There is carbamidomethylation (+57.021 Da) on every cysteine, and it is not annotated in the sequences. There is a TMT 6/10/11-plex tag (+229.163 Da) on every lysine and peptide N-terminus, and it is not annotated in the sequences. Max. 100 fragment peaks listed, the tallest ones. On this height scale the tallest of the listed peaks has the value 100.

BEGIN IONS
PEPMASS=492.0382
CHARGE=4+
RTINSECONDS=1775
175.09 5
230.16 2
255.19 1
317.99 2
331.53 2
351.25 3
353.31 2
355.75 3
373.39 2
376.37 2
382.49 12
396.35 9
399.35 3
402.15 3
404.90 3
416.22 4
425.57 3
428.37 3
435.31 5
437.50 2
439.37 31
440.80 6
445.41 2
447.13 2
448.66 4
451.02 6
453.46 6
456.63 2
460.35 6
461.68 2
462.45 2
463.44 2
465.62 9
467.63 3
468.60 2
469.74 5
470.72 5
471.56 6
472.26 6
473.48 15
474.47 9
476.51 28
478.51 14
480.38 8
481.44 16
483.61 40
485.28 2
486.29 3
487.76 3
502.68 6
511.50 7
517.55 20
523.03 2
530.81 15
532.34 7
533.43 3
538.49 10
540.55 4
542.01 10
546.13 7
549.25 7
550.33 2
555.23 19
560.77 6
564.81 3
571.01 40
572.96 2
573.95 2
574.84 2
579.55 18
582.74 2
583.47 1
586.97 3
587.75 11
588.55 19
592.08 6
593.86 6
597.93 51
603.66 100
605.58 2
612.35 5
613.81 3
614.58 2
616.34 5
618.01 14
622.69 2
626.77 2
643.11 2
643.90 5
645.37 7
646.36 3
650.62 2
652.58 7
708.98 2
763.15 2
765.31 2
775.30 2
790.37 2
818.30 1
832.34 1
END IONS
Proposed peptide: RYLENGKETLQR [high, 99%]
Mods: only the fixed ones | Error: +1.4 ppm | Share of listed intensity explained: 23% | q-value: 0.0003 | Precursor neutral mass: 1964.124 Da
Fragment matches: {"y1": 175.09, "b4++": 396.35, "y3": 416.22, "b8+++": 483.61, "b9+++ or y4": 517.55, "y7++": 530.81, "b2": 549.25, "b2 M+1": 550.33, "b10+++": 555.23, "y8++": 587.75, "b11+++": 597.93}

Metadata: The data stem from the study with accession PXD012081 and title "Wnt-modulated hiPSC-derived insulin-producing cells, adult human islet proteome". The sample analysed here came from Homo sapiens. Sample details: run type: fraction series; material: hiPSC-derived pancreatic endocrine cells and adult pancreatic islets (mixed in TMT pool); extract: basic pH reversed-phase peptide fraction. Protein digestion was performed with trypsin. Fragmentation was carried out by CID, with Orbitrap Fusion as the instrument. MS2 resolution: low (0.5 m/z tolerance).